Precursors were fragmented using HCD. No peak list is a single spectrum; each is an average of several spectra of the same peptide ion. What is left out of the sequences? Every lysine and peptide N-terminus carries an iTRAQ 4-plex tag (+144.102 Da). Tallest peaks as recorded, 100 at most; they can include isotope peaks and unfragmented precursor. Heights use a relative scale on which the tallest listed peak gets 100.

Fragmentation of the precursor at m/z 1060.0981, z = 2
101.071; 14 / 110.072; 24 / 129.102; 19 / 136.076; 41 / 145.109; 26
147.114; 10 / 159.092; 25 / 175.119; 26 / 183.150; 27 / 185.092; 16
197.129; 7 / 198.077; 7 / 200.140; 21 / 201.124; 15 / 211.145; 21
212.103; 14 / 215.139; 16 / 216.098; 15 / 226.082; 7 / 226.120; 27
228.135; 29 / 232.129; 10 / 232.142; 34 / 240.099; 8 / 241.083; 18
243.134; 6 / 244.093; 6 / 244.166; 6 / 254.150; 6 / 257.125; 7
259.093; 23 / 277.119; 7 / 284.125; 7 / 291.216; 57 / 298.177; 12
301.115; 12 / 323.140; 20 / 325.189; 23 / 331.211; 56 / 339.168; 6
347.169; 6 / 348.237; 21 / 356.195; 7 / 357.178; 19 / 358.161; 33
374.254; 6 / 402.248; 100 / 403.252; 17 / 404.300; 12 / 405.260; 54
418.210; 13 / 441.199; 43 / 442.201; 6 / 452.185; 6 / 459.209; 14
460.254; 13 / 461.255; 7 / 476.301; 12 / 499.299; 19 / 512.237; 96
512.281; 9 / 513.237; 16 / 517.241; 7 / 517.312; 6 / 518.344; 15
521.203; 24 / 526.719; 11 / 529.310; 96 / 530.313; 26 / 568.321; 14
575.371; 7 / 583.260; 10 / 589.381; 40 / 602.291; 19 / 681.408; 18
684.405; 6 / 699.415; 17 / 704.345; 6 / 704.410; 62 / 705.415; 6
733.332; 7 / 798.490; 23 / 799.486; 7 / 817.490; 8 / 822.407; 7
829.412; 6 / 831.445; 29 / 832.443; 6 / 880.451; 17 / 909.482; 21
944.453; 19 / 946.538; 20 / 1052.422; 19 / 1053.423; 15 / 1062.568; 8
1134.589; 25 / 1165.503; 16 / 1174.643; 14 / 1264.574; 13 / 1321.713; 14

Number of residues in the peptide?
Peptide length = 18 residues.

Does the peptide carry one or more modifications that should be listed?
The answer is no.

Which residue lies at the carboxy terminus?
The residue is lysine (K).

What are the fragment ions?
m/z 291.216: y1 +K
m/z 348.237: y2 +G
m/z 405.260: y3 +G
m/z 518.344: y4 +I
m/z 589.381: y5 +A
m/z 704.410: y6 +D
m/z 817.490: y7 +I
m/z 946.538: y8 +E
m/z 1174.643: y10 +ID
m/z 1321.713: y11 +F
m/z 232.142: b1 +S
m/z 331.211: b2 +V
m/z 402.248: b3 +A
m/z 499.299: b4 +P
m/z 699.415: b6 +SI
m/z 798.490: b7 +V
m/z 568.321: b5-H2O
m/z 681.408: b6-H2O
m/z 374.254: a3
m/z 228.135: int IGG
m/z 298.177: int PSI
m/z 357.178: int DAIG
m/z 358.161: int IDE
m/z 145.109: tag ion
m/z 403.252: b3 M+1
m/z 705.415: y6 M+1
m/z 799.486: b7 M+1

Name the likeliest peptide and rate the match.
SVAPSIVFIDEIDAIGGK - 99%

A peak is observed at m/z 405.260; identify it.
Assignment for m/z 405.260: y3, i.e. the last 3 residues (GGK), charge 1+.